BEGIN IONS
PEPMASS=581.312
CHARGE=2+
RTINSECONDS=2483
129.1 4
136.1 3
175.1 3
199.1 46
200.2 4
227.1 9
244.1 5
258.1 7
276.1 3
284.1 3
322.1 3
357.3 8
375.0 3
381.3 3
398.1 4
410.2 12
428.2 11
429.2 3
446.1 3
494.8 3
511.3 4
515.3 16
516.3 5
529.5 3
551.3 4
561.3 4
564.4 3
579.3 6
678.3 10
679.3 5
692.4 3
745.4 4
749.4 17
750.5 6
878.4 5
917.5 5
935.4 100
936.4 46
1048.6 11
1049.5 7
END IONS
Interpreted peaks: 175.1 y1; 564.4 y4; 935.4 y7; 1048.6 y8; 227.1 b2; 917.5 y7-H2O; 678.3 b6-NH3; 199.1 a2; 136.1 imm Y; 679.3 b6-NH3 iso1; 936.4 y7 iso1; 1049.5 y8 iso1
Best candidate: LIEIEPYER, 50% / LINSTSEEIR, 10%
The fragments do not clearly separate these candidates.
Measured neutral mass: 1160.609 Da

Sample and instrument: The origin of the sample is Arabidopsis thaliana. Experimental condition: treatment: CLE45 peptide; material: roots; dose: 20 nM; time: 3 h treatment; extract: anti-GFP immunoprecipitate, gel lane 15-250 kDa. The peptides come from proteins digested with trypsin. The measurements were made on Orbitrap Fusion. Fragment tolerance: 0.5 m/z.